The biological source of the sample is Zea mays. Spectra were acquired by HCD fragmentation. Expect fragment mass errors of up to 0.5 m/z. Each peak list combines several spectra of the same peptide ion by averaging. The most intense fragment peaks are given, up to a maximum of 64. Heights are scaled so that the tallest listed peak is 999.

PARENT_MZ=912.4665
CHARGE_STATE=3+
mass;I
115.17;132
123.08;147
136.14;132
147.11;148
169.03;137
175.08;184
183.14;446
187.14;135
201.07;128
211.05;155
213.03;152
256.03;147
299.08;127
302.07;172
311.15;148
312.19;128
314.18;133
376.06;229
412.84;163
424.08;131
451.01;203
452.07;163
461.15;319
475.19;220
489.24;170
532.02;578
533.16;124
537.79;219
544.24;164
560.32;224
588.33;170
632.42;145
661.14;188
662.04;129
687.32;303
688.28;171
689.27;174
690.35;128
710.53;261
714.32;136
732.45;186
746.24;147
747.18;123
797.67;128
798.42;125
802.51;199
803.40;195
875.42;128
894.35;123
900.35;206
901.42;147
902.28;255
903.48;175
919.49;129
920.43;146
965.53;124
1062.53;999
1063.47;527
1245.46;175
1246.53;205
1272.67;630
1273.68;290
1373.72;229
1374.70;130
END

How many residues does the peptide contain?
Number of residues: 25.

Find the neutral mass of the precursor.
The calculation (m/z − 1.00728) × 3 returns 2734.378 Da.

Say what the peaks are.
147.11 = y1 +K; 489.24 = y4 +NDL; 588.33 = y5 +V; 802.51 = y7 +DV; 965.53 = y8 +Y; 1062.53 = y9 +P; 1272.67 = y11 +PI; 1373.72 = y12 +T; 302.07 = b3 +PGF; 661.14 = b6 +MVE; 920.43 = b9 +GTT; 632.42 = b12(2+) +IET; 732.45 = b14(2+) +VT; 532.02 = y9(2+) or b5; 687.32 = y6 or y12(2+); 136.14 = Imm-Y; 1063.47 = y9 M+1; 1273.68 = y11 M+1; 1374.70 = y12 M+1

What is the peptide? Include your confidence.
PGFMVEGTTIETVTPIPYDVVNDLK (99%)

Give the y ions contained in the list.
y1, y4, y5, y7, y8, y9, y11 and y12.